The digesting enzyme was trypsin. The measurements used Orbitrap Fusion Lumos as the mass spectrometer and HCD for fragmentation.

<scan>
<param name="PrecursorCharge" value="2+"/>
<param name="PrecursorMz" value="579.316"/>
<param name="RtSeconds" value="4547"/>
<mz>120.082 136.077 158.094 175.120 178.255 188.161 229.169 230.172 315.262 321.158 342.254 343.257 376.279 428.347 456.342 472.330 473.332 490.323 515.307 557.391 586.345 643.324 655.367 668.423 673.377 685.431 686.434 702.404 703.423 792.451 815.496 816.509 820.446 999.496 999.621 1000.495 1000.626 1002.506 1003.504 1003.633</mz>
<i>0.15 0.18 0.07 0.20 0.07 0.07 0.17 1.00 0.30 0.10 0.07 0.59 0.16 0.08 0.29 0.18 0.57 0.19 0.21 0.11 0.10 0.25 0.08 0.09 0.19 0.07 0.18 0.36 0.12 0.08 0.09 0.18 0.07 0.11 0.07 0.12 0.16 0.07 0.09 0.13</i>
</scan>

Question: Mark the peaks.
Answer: 120.082 -> Imm-F, 136.077 -> Imm-Y, 158.094 -> y(1)-NH3, 175.120 -> y(1), 230.172 -> cleaved tag, 321.158 -> y(2)-NH3, 515.307 -> b(3), 586.345 -> b(4), 643.324 -> y(5), 655.367 -> b(5)-H2O, 673.377 -> b(5), 792.451 -> a(6), 820.446 -> b(6)

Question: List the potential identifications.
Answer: [TMT6plex]-GIDASFYR 99%